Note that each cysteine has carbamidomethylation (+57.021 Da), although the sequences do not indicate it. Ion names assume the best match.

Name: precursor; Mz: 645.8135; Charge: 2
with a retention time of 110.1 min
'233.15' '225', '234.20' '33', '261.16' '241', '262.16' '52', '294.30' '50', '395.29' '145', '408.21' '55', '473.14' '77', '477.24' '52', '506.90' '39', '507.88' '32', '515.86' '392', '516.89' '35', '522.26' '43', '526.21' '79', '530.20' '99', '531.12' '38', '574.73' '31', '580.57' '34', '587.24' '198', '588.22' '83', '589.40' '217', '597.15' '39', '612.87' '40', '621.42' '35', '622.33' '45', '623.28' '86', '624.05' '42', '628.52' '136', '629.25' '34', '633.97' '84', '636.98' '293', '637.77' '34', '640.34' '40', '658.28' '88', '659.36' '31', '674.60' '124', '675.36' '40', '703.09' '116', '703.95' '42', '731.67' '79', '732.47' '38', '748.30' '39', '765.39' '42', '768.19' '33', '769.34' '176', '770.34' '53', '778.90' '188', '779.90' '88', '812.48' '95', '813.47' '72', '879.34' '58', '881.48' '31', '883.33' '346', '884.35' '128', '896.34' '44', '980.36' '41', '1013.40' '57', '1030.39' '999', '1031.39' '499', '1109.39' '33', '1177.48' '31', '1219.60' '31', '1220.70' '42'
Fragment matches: 233.15 -> a2 | 261.16 -> b2 | 395.29 -> y3 | 408.21 -> b3 | 515.86 -> y8^2 | 522.26 -> b4 | 526.21 -> y4 | 589.40 -> y9^2 | 622.33 -> y5-H2O | 623.28 -> y5-NH3 or a5 | 636.98 -> parent-H2O^2 | 640.34 -> y5 | 748.30 -> b6-NH3 | 765.39 -> b6 | 769.34 -> y6 | 770.34 -> y6+i | 879.34 -> b7-NH3 | 883.33 -> y7 | 884.35 -> y7+i | 896.34 -> b7 | 980.36 -> b8-NH3 | 1013.40 -> y8-NH3 | 1030.39 -> y8 | 1031.39 -> y8+i | 1177.48 -> y9
Leading candidate: LFFNENMTFK (confident)
Elemental formula: C61H87N13O16S
Precursor mass error: +0.8 ppm
Share of listed intensity explained: 64%
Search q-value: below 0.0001
Observed mass: 1289.612 Da
Order taken from the database: T8-K10

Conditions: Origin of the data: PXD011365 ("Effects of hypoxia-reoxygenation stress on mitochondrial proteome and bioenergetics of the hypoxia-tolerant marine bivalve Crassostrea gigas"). Origin (species): Magallana gigas. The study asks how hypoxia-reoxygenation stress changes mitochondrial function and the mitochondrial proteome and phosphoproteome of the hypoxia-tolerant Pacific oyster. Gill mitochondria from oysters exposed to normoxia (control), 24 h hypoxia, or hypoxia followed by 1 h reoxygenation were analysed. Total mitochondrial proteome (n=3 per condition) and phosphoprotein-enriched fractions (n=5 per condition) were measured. The sample: material: gill mitochondria; extract: phosphoprotein-enriched mitochondrial proteins. Enzymatic digestion was performed using trypsin. Ions fragmented via CID. MS2 resolution: low (0.5 m/z tolerance).